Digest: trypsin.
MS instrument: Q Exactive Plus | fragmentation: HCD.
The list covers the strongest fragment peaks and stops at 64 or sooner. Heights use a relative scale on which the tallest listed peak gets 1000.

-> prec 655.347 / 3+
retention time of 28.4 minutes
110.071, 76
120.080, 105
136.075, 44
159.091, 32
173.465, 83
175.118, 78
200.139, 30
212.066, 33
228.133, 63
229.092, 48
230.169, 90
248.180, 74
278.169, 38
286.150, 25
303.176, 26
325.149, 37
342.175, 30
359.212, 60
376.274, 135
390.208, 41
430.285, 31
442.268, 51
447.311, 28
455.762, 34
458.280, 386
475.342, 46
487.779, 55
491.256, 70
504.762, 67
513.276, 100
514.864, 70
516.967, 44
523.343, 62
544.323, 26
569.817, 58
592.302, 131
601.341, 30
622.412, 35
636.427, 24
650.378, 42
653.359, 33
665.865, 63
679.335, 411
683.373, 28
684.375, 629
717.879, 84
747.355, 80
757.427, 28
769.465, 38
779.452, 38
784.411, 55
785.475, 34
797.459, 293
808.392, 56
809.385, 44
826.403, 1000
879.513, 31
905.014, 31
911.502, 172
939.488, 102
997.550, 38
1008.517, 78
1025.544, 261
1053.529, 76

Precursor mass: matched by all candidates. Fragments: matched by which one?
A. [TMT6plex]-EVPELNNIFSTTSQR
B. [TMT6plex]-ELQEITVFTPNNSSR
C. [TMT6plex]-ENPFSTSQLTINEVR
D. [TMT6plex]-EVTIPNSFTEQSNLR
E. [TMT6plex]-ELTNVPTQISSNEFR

Candidate A. Count of matched b and y ions: 15 for A, 2 for B, 2 for C, 4 for D and 2 for E.

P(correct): 99%
Annotation:
- y1+, 175.118
- y2+, 303.176
- y3+, 390.208
- y4+, 491.256
- y5+, 592.302
- y6+, 679.335
- y7+, 826.403
- y8+, 939.488
- y9+, 1053.529
- b1+, 359.212
- b2+, 458.280
- b4+, 684.375
- b5+, 797.459
- b6+, 911.502
- b7+, 1025.544
- y2-NH3+, 286.150
- y7-H2O+, 808.392
- b5-H2O+, 779.452
- b7-NH3+, 1008.517
- a2+, 430.285
- a5+, 769.465
- a7+, 997.550
- internal-LN-CO, 200.139
- internal-LN, 228.133
- internal-NN, 229.092
- internal-LNN, 342.175
- F immonium, 120.080
- cleaved tag, 230.169